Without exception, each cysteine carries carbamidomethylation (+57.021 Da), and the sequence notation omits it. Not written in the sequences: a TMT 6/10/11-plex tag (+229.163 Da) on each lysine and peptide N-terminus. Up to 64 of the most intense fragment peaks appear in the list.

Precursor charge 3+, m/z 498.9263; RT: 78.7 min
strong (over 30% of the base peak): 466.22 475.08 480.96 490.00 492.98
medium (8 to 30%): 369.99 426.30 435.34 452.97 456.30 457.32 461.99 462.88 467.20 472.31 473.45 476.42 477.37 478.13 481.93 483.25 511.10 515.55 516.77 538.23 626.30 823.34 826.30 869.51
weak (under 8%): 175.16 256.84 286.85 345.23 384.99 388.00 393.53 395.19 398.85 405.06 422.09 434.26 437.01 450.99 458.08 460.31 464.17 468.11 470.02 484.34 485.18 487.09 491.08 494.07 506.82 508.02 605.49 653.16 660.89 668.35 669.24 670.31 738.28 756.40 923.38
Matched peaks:
  175.16 y1
  426.30 b7-H2O++
  435.34 b7++
  457.32 b3-H2O
  466.22 y4
  467.20 y4 isotope
  475.08 b3
  492.98 parent-H2O+++
  511.10 y9++
  515.55 b8++
  626.30 y5
  660.89 b11++
  669.24 b5
  756.40 b6
  826.30 y7
  869.51 b7
  923.38 y8
Best candidate: SASPPSLCPHGR - 0.99
Mods: only the fixed ones
Molecular formula: C60[13C]4H104N19[15N]O19S
Calculated monoisotopic mass: 1493.7612 Da
Explained intensity: 36%
Bonds covered: 7 of 11
Organism: Rattus norvegicus
Specificity: one end was not made by the enzyme

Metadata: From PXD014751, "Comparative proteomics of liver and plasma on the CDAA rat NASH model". The sample is from Rattus norvegicus. Recorded for this sample: strain: Han Wistar (RjHan:WI); time: 12 weeks on diet; diet: CDAA and CSAA animals mixed in one TMT plex. Proteolysis: trypsin. Mass spectrometer: Orbitrap Fusion Lumos. Fragmentation method: CID. Fragment masses are of low resolution, good to about 0.5 m/z.